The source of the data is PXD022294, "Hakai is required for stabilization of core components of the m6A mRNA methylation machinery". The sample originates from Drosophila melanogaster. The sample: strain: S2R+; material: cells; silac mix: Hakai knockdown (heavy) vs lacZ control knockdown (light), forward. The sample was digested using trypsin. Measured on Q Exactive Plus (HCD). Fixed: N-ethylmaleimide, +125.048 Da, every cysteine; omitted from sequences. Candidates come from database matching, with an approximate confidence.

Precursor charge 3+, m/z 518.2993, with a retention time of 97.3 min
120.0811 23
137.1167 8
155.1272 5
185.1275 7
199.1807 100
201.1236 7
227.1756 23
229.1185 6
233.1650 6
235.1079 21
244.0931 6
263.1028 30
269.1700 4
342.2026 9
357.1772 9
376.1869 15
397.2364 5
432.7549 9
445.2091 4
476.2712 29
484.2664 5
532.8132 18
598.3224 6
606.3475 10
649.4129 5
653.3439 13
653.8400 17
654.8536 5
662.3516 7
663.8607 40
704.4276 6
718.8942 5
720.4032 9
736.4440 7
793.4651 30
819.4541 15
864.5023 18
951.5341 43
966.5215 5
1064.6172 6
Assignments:
ion	m/z
imm. F	120.0811
y1+	185.1275
a2+	199.1807
LS internal	201.1236
b2+	227.1756
ID internal	229.1185
DF-CO internal	235.1079
DF internal	263.1028
b3+	342.2026
IDF internal	376.1869
y7++	397.2364
y8++	432.7549
y9++	476.2712
y10++	532.8132
y11++	606.3475
y5+	649.4129
y12-H2O++	654.8536
y12++	663.8607
y13++	720.4032
y6+	736.4440
y7+	793.4651
y8+	864.5023
y9+	951.5341
y10+	1064.6172
Likeliest peptide: LIDFLSAGSTNLK[Label:13C(6)15N(2)]R[Label:13C(6)15N(4)] (firm, 99%)
Mods: a heavy SILAC label on K13 and a heavy SILAC label on R14 | Chemical formula: C56[13C]12H115N13[15N]6O21 | Calculated monoisotopic mass: 1551.8740 Da | Mass error: +1.4 ppm | Bond coverage: 10 of 13 | Precursor neutral mass: 1551.876 Da